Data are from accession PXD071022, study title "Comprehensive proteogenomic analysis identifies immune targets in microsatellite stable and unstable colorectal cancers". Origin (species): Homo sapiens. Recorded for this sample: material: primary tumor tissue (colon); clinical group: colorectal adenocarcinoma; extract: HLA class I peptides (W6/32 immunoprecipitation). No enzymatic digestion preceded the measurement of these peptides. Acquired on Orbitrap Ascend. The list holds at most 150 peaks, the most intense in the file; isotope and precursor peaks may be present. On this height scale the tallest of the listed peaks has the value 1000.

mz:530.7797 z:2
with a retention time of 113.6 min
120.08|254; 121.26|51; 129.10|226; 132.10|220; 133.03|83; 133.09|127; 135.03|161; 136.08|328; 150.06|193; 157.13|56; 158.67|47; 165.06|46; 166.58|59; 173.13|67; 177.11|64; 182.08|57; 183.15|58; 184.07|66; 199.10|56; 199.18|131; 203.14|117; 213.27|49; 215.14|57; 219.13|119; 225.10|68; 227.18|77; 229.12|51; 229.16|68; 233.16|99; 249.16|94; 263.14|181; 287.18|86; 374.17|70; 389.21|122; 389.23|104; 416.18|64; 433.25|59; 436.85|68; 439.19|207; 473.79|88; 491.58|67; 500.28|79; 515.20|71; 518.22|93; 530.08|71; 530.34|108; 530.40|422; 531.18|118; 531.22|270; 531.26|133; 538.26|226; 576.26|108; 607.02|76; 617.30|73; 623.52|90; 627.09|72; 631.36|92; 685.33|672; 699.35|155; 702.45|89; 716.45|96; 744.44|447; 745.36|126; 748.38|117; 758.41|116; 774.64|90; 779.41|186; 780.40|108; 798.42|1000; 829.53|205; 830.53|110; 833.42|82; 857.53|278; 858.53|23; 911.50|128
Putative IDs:
#1 SHDVVFLLM (confidence 99%)
Monoisotopic mass: 1059.5423 Da
Share of listed intensity explained: 28%
Bond coverage: 6 of 8
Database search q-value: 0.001
Measured neutral mass: 1059.545 Da
Residues the ladder does not order: S1-H2, D3-V4
Peak identities: 798.42 = b7, 685.33 = b6, 120.08 = imm. F, 538.26 = b5, 439.19 = b4, 150.06 = y1, 263.14 = y2, 911.50 = b8, 225.10 = b2